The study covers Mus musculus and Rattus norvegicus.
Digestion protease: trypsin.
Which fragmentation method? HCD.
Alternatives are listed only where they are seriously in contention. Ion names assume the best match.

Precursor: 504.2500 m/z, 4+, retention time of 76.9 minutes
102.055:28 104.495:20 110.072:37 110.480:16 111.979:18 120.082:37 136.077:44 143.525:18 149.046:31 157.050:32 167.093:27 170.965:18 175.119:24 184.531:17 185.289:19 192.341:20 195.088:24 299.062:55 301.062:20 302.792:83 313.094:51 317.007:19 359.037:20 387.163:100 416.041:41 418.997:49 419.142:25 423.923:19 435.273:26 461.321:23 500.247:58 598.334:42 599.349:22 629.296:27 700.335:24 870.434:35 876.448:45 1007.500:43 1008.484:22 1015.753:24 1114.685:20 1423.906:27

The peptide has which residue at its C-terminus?
R, arginine.

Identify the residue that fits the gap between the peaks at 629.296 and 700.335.
Subtraction gives 71.039, which matches the residue mass of alanine (A) (71.037).

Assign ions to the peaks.
b3 at 387.16, b4 at 500.25, y6 at 876.45, imm(Y) at 136.08, b9 at 1007.50, y4 at 598.33, imm(H) at 110.07, imm(F) at 120.08, b8 at 870.43, imm(E) at 102.06, int GH-CO at 167.09, b5 at 629.30, y3 at 435.27, y1 at 175.12, int GH at 195.09, b6 at 700.34

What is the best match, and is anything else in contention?
RDDLEALGHMFMYFLR - 99%

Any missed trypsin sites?
1; cleavage was missed after R1.